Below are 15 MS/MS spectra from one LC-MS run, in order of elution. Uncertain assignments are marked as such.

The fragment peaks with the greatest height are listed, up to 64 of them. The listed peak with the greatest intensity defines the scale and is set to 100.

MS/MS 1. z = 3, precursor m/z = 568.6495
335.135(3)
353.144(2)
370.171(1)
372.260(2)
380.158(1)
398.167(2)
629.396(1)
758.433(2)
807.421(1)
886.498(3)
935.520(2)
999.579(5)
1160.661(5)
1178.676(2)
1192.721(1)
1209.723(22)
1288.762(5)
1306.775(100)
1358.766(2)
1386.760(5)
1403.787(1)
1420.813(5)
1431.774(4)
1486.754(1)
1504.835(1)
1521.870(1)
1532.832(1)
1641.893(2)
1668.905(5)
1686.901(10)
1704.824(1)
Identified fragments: 372.260 -> y3, 629.396 -> y5, 758.433 -> y6, 886.498 -> y7, 999.579 -> y8, 1209.723 -> y10, 1306.775 -> y11, 1420.813 -> y12, 1521.870 -> y13, 398.167 -> b4, 1288.762 -> y11-H2O, 1403.787 -> y12-NH3, 1504.835 -> y13-NH3, 380.158 -> b4-H2O, 370.171 -> a4
Possible identities:
1. [-18.0106]-EATNPPIIQEEKPKK (70%)
Measured neutral mass: 1702.927 Da

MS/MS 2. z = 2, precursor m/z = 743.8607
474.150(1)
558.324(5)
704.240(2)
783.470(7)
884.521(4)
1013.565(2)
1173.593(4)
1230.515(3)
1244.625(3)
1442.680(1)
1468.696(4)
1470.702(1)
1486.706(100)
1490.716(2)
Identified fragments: 558.324 -> y6, 783.470 -> y8, 884.521 -> y9, 1013.565 -> y10, 1173.593 -> y11, 1244.625 -> y12, 474.150 -> b4, 704.240 -> b6, 1486.706 -> precursor
Possible identities:
1. C[+39.9949]VAC[+57.0215]ETPKPGTGVK (40%)
Measured neutral mass: 1485.707 Da

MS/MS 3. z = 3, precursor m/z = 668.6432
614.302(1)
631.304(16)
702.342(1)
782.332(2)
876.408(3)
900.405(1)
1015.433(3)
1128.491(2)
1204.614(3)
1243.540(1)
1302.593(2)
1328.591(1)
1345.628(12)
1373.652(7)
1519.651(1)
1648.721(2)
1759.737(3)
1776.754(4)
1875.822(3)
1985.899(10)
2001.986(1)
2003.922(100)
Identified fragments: 631.304 -> y5, 702.342 -> y6, 1519.651 -> y13, 1648.721 -> y14, 1776.754 -> y15, 1875.822 -> y16, 1302.593 -> b11, 1373.652 -> b12, 1759.737 -> y15-NH3, 1345.628 -> a12, 2003.922 -> precursor
Possible identities:
1. KVQEEVDIDMDAPETER (40%)
Measured neutral mass: 2002.908 Da

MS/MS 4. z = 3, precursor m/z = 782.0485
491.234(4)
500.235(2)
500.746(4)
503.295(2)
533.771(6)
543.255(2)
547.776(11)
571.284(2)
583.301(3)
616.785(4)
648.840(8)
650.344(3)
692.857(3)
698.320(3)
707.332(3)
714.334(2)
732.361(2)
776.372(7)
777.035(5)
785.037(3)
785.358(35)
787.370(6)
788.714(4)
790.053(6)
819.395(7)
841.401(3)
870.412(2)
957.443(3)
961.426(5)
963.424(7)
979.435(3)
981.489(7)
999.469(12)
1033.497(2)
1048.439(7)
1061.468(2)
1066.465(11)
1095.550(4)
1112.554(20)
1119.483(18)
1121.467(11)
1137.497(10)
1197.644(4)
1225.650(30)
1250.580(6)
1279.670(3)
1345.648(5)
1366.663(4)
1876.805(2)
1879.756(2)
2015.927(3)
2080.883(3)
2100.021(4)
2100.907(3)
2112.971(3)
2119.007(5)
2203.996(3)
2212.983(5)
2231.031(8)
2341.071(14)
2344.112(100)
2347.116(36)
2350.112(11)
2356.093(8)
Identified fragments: 503.295 -> y4, 732.361 -> y6, 819.395 -> y7, 979.435 -> y8, 1048.439 -> y9, 1119.483 -> y10, 616.785 -> y11++, 1345.648 -> y12, 841.401 -> b7, 999.469 -> b9, 500.235 -> b9++, 1112.554 -> b10, 1225.650 -> b11, 648.840 -> b12++, 961.426 -> y8-H2O, 491.234 -> b9-H2O++, 547.776 -> b10-H2O++, 1279.670 -> b12-NH3, 1197.644 -> a11, 776.372 -> precursor-NH3+++, 2344.112 -> precursor
Possible identities:
1. MVRPNQDGTLIAS[-18.0106]C[+57.0215]SNDQTVR (40%)
Measured neutral mass: 2343.124 Da

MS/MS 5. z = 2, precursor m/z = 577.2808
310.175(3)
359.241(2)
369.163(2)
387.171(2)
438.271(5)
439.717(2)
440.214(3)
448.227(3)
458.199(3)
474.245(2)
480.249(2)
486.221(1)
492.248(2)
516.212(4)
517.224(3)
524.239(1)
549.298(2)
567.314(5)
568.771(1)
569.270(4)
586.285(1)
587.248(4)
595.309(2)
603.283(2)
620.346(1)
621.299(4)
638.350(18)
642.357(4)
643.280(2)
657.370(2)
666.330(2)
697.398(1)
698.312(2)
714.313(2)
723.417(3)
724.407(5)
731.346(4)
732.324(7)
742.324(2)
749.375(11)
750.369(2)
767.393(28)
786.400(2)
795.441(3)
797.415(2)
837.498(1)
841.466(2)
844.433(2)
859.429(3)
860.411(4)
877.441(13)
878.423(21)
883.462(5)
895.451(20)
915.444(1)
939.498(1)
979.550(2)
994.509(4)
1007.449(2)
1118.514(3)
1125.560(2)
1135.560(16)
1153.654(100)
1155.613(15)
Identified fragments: 310.175 -> y2, 438.271 -> y3, 567.314 -> y4, 638.350 -> y5, 767.393 -> y6, 895.451 -> y7, 448.227 -> y7++, 387.171 -> b3, 516.212 -> b4, 587.248 -> b5, 1007.449 -> b8, 549.298 -> y4-H2O, 749.375 -> y6-H2O, 750.369 -> y6-NH3, 877.441 -> y7-H2O, 878.423 -> y7-NH3, 439.717 -> y7-NH3++, 369.163 -> b3-H2O, 568.771 -> precursor-NH3++, 492.248 -> internal AEKY
Possible identities:
1. [+27.9949]-MVQEAEKYK (90%)
Bonds covered: 7 of 8
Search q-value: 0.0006
Protein match: Heat shock cognate 71 kDa protein (Hspa8, P63017)
Measured neutral mass: 1152.547 Da

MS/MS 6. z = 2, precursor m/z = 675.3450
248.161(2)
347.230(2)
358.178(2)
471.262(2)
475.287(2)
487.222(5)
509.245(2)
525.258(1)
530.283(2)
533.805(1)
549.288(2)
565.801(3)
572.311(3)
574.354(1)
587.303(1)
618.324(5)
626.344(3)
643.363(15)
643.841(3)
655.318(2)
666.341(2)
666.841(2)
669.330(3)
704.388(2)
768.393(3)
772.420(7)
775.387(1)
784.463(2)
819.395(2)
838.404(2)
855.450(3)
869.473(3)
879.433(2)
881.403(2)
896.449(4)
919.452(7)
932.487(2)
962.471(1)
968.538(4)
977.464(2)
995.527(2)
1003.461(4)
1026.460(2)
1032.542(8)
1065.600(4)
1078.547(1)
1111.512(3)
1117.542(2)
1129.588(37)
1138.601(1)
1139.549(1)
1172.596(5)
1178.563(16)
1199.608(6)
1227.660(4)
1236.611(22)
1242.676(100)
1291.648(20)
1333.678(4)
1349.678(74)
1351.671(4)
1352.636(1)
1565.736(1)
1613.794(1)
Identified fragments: 248.161 -> y2, 347.230 -> y3, 475.287 -> y4, 574.354 -> y5, 1026.460 -> y8, 1139.549 -> y9, 1236.611 -> y10, 1003.461 -> b8, 666.341 -> precursor-H2O++, 666.841 -> precursor-NH3++, 1349.678 -> precursor
Possible identities:
1. LPLM[+31.9898]EC[+57.0215]VQVTK (40%)
Measured neutral mass: 1348.675 Da

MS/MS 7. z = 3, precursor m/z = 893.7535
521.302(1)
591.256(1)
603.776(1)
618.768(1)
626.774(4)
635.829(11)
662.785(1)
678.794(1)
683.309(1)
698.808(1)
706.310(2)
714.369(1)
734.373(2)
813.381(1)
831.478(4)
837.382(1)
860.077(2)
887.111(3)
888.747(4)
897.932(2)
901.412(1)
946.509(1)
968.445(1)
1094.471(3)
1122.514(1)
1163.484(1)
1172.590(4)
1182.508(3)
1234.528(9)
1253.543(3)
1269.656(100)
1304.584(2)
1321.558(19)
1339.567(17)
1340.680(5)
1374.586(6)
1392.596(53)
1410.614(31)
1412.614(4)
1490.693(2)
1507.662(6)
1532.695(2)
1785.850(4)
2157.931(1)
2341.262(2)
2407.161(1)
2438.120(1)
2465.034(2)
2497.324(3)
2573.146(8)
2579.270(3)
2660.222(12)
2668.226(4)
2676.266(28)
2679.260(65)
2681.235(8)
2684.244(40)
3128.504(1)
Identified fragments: 521.302 -> y4, 831.478 -> y7, 946.509 -> y8, 1172.590 -> y10, 1269.656 -> y11, 1340.680 -> y12, 714.369 -> y13++, 1785.850 -> y17, 1304.584 -> y25++, 1094.471 -> b11, 591.256 -> b12++, 626.774 -> b13++, 1339.567 -> b14, 1410.614 -> b15, 1507.662 -> b16, 1163.484 -> b12-H2O, 1234.528 -> b13-H2O, 1321.558 -> b14-H2O, 1392.596 -> b15-H2O, 2679.260 -> precursor
Possible identities:
1. AGD[-18.0106]GRPC[+57.0215]PTAESASAPPEDPNVNFLK (20%)
2. AGDGRPC[+57.0215]PT[-18.0106]AESASAPPEDPNVNFLK (15%)
Measured neutral mass: 2678.239 Da

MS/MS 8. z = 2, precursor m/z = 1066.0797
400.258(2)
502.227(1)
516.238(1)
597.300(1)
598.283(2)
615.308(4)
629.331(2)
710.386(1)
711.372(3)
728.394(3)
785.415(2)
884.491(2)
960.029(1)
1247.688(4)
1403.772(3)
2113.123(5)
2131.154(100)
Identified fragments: 400.258 -> y4, 1247.688 -> y11, 1403.772 -> y13, 502.227 -> b5, 615.308 -> b6, 728.394 -> b7, 785.415 -> b8, 884.491 -> b9, 597.300 -> b6-H2O, 598.283 -> b6-NH3, 710.386 -> b7-H2O, 711.372 -> b7-NH3, 2131.154 -> precursor
Possible identities:
1. VNNSSLIGVGYTQT[+27.9949]LRPGVK (20%)
2. VNNSSLIGVGYT[+27.9949]QTLRPGVK (20%)
Measured neutral mass: 2130.145 Da

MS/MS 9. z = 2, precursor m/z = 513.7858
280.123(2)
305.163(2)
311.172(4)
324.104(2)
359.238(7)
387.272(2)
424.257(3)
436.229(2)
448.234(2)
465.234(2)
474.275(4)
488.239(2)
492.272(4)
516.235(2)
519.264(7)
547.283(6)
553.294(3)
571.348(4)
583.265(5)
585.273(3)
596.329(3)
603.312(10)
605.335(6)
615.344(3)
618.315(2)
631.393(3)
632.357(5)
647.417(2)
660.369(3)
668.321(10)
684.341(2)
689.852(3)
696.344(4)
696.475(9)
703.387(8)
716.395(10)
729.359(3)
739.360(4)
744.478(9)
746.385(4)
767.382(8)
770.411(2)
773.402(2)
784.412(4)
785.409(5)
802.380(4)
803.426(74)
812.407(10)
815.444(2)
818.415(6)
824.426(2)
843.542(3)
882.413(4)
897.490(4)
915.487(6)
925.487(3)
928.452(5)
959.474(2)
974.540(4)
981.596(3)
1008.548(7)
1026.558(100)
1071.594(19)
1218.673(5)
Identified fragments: -
Possible identities: no peptide assigned
Measured neutral mass: 1025.557 Da

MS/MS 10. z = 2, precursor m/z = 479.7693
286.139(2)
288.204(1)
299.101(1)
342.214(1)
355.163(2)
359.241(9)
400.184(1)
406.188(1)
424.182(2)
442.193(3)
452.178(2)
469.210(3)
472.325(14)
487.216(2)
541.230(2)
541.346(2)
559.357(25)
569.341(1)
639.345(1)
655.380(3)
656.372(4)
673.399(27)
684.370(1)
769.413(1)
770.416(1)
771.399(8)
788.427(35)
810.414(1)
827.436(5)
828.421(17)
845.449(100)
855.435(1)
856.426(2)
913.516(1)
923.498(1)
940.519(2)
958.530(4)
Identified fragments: 288.204 -> y2, 359.241 -> y3, 472.325 -> y4, 559.357 -> y5, 673.399 -> y6, 788.427 -> y7, 845.449 -> y8, 286.139 -> b3, 400.184 -> b4, 487.216 -> b5, 342.214 -> y3-NH3, 541.346 -> y5-H2O, 656.372 -> y6-NH3, 770.416 -> y7-H2O, 771.399 -> y7-NH3, 827.436 -> y8-H2O, 828.421 -> y8-NH3, 469.210 -> b5-H2O, 958.530 -> precursor
Possible identities:
1. LGDNSLAIR (99%)
Bonds covered: 7 of 8
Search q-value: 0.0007
Protein match: Aspartate aminotransferase, cytoplasmic (Got1, P05201)
Measured neutral mass: 957.524 Da

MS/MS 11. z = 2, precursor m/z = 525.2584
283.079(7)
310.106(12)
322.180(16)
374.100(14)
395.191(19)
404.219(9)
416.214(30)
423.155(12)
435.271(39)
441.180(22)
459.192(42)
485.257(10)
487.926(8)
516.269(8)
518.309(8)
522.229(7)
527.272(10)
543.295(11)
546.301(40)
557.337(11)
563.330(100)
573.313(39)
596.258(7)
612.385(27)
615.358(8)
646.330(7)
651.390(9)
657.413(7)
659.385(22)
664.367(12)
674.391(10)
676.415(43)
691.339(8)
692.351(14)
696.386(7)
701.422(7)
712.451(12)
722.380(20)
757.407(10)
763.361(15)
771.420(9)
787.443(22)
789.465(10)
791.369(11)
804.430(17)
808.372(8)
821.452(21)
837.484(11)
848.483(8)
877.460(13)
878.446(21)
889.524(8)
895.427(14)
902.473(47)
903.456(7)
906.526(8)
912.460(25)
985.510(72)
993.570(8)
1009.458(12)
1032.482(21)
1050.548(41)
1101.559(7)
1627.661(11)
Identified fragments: 435.271 -> y3, 563.330 -> y4, 676.415 -> y5, 787.443 -> y6, 902.473 -> y7, 374.100 -> b3, 546.301 -> y4-NH3, 659.385 -> y5-NH3, 310.106 -> b3-CH4SO
Possible identities:
1. M[+15.9949]DE[-18.0106]LQLFR (65%)
2. M[+15.9949]D[-18.0106]ELQLFR (25%)
Protein match: Transitional endoplasmic reticulum ATPase (Vcp, Q01853)
Measured neutral mass: 1048.502 Da

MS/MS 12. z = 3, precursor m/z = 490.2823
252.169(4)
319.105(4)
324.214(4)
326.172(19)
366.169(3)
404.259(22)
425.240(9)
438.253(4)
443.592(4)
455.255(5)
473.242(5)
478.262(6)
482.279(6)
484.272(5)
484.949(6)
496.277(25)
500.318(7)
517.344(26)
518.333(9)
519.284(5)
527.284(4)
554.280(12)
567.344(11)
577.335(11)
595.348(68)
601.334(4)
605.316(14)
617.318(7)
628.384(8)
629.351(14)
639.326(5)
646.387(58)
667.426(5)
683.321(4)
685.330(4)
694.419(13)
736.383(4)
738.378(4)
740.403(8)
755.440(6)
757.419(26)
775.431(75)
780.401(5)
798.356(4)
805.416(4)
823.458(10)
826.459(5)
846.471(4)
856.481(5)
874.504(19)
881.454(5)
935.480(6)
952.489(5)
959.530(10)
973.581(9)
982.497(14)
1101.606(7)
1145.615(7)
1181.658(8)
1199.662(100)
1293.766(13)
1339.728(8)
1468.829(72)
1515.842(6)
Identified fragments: 404.259 -> y3, 517.344 -> y4, 646.387 -> y5, 775.431 -> y6, 874.504 -> y7, 973.581 -> y8, 1199.662 -> y10, 496.277 -> b4, 595.348 -> b5, 694.419 -> b6, 823.458 -> b7, 952.489 -> b8, 500.318 -> y4-NH3, 628.384 -> y5-H2O, 629.351 -> y5-NH3, 757.419 -> y6-H2O, 856.481 -> y7-H2O, 1181.658 -> y10-H2O, 252.169 -> b2-H2O, 478.262 -> b4-H2O, 577.335 -> b5-H2O, 935.480 -> b8-NH3, 484.272 -> precursor-H2O+++, 1468.829 -> precursor, 326.172 -> internal PEV, 425.240 -> internal PEVV, 554.280 -> internal PEVVE, 683.321 -> internal PEVVEE
Possible identities:
1. [+27.9949]-LKPEVVEELTRK (90%)
Bonds covered: 7 of 11
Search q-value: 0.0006
Protein match: Neuronal calcium sensor 1 (Ncs1, Q8BNY6)
Measured neutral mass: 1467.825 Da

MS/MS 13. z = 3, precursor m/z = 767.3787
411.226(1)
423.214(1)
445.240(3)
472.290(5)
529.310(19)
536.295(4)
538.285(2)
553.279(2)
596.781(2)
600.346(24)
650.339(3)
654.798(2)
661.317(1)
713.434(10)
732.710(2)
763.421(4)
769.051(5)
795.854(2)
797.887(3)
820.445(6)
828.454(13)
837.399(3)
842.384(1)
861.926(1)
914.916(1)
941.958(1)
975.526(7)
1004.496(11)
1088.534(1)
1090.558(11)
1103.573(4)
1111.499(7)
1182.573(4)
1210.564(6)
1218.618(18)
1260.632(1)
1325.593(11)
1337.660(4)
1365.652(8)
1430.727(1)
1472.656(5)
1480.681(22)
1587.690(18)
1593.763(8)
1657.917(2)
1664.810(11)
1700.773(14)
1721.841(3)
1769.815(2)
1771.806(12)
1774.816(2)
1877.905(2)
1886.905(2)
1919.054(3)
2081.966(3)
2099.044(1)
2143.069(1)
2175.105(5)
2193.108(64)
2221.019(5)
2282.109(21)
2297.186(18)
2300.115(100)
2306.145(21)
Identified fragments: -
Possible identities: no reliable match
Measured neutral mass: 2299.114 Da

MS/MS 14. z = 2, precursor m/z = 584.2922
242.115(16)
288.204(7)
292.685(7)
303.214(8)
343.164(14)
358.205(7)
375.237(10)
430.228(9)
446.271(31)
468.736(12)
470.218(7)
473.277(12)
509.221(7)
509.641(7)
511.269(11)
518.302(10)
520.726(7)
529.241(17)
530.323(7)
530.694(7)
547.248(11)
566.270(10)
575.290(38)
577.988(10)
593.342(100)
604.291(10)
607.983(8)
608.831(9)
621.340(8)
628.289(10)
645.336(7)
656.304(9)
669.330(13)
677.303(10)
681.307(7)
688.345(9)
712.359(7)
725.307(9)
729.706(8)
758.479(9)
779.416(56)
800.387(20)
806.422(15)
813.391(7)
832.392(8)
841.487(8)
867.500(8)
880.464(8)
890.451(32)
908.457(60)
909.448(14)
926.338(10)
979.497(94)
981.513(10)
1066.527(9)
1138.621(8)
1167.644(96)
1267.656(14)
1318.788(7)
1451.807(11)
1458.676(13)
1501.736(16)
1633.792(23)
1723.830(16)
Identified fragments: 375.237 -> y3, 446.271 -> y4, 593.342 -> y5, 779.416 -> y6, 908.457 -> y7, 979.497 -> y8, 1066.527 -> y9, 358.205 -> y3-NH3, 890.451 -> y7-H2O, 242.115 -> b3-H2O, 575.290 -> precursor-H2O++
Possible identities:
1. TSAT[+27.9949]WFALSR (90%)
Bonds covered: 7 of 9
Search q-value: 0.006
Protein match: Sodium/potassium-transporting ATPase subunit alpha-1 (Atp1a1, Q8VDN2)
Measured neutral mass: 1166.570 Da

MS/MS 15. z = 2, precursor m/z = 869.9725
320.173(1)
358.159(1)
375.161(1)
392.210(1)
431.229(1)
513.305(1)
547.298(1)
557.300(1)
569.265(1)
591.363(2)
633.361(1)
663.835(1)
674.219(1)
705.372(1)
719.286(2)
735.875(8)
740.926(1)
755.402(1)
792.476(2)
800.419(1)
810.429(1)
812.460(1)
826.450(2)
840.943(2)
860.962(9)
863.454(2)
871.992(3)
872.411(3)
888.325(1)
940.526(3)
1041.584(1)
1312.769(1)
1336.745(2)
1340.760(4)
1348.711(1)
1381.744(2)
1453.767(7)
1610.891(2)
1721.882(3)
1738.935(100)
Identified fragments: 392.210 -> y4, 633.361 -> y6, 940.526 -> y8, 740.926 -> y14++, 358.159 -> b3, 569.265 -> b6-H2O, 860.962 -> precursor-H2O++, 1738.935 -> precursor
Possible identities:
1. EEVASALVH[+57.0215]ILQSTGK (40%)
Measured neutral mass: 1737.930 Da

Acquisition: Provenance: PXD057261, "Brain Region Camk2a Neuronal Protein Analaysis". Taxonomy: Mus musculus. Camk2a+ excitatory neurons in mice were labelled in vivo with a cell-type-specific BONCAT tool (mutant PheRS expressed under Camk2a-Cre), brain regions were dissected, and labelled nascent proteins were enriched and analysed by LC-MS. These runs compare cortex from a BONCAT transgenic mouse with a wild-type background control to identify labelled neuronal proteins. The sample: extract: BONCAT-labelled protein enrichment (DBCO beads). Proteolysis was carried out with trypsin. The instrument in this experiment was timsTOF Pro.